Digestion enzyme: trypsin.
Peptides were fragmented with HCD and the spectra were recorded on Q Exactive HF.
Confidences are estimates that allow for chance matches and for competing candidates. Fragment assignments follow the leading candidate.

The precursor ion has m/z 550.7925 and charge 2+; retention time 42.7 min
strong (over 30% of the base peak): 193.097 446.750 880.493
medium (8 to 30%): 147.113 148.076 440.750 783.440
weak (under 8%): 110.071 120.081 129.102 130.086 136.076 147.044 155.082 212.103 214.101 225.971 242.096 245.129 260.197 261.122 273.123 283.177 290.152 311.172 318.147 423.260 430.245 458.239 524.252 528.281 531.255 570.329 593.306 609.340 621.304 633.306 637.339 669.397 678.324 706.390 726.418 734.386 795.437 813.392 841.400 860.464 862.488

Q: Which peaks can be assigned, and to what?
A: imm F 120.081, y1-H2O 129.102, y1-NH3 130.086, imm Y 136.076, y1 147.113, PG internal 155.082, a1 193.097, PGG internal 212.103, y2 260.197, a2 290.152, PGGV internal 311.172, b2 318.147, y3 423.260, y8(2+) 440.750, PGGVF internal 458.239, b5 531.255, y4 570.329, PGGVFY internal 621.304, y5 669.397, b6 678.324, y6 726.418, y7 783.440, y8 880.493

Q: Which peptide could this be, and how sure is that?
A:
  (cam)-YPGGVFYLK	90%

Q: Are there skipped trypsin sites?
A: It has none.

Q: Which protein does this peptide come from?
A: Soluble scavenger receptor cysteine-rich domain-containing protein SSC5D (SMAX5B_008157, A0A2U9CTD0), residues 1312 to 1320 (shared; other genes: 2).

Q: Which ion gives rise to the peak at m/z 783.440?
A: The identity of the m/z 783.440 peak is y7: the last 7 residues (GGVFYLK), charge 1+.